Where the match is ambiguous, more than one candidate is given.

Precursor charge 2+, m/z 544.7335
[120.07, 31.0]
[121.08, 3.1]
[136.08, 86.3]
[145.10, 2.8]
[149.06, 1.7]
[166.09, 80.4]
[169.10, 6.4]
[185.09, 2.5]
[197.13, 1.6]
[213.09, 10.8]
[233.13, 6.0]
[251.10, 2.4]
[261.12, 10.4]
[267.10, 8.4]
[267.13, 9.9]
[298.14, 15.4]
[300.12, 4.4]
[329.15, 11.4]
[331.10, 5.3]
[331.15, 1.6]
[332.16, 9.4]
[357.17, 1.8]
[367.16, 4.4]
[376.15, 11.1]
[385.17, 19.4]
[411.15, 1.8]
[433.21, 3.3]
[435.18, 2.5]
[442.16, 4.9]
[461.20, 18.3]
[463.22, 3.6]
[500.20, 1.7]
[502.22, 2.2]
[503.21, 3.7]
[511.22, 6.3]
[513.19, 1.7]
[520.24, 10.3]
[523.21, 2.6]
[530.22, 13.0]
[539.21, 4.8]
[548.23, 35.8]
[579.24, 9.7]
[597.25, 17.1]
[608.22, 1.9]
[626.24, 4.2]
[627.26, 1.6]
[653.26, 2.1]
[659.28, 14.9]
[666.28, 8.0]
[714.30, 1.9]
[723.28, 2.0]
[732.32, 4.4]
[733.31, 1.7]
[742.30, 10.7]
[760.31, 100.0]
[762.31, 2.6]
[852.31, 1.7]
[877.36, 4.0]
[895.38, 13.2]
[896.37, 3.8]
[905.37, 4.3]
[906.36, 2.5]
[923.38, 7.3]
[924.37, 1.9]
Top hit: YPAESPDYF
Assignment confidence: 90%
Also possible: PYAESPDYF (5%)
These differ by one swap of neighbours.
Mods: none; Formula: C52H65N9O17; Theoretical neutral mass: 1087.4498 Da; Error: +2.4 ppm; Share of listed intensity explained: 75%; Bond coverage: 6 of 8; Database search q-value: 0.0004; Taxon: Homo sapiens
Identified fragments (top candidate): immonium Y = 136.08, y1 = 166.09, internal PA = 169.10, internal SP = 185.09, internal PD = 213.09, a2 = 233.13, b2 = 261.12, internal PAE = 298.14, internal SPD = 300.12, y2 = 329.15, b3 = 332.16, internal PDY = 376.15, internal PAES = 385.17, a4 = 433.21, b4 = 461.20, a5 = 520.24, y4-H2O = 523.21, b5-H2O = 530.22, b5 = 548.23, internal PAESPD = 597.25, a7 = 732.32, b7-H2O = 742.30, b7 = 760.31, a8 = 895.38, b8-H2O = 905.37, b8 = 923.38

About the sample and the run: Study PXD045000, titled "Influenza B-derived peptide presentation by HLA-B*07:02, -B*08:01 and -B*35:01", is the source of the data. The sample under study is from Homo sapiens. Sample details: strain: C1R.B*35:01; material: B-lymphoblastoid cells; genotype: transfected with HLA-B*35:01; treatment: uninfected; extract: HLA class I peptides immunopurified with W6/32 antibody; fraction: pool 9. Enzyme: none (no digestion step). Mass spectrometer used: Q Exactive.